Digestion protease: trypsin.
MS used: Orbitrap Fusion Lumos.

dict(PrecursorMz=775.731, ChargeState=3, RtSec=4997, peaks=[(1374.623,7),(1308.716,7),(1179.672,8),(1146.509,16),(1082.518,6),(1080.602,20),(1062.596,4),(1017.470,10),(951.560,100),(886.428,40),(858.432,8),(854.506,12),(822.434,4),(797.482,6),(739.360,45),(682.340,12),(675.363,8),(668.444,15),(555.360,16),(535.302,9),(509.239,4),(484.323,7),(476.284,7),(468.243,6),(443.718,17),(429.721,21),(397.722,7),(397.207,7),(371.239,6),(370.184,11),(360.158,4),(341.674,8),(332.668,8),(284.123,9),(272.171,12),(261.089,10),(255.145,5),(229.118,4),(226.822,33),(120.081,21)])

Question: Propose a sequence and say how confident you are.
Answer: (+304.21)-TEM(+15.99)GFMEVEPGEIALVPR
Probability correct: 0.99

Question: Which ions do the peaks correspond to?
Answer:
120.08: immonium F
229.12: internal EV
255.15: y2-NH3
261.09: internal ME
272.17: y2
284.12: internal EPG
360.16: internal MEV
371.24: y3
397.21: internal PGEI
468.24: internal PGEIA
476.28: y9(2+)
484.32: y4
535.30: b2
555.36: y5
668.44: y6
675.36: b4-CH4SO
682.34: b3
739.36: b4
797.48: y7
822.43: b5-CH4SO
854.51: y8
858.43: a5
886.43: b5
951.56: y9
1017.47: b6
1062.60: y10-H2O
1080.60: y10
1082.52: b7-CH4SO
1146.51: b7
1179.67: y11
1308.72: y12
1374.62: b9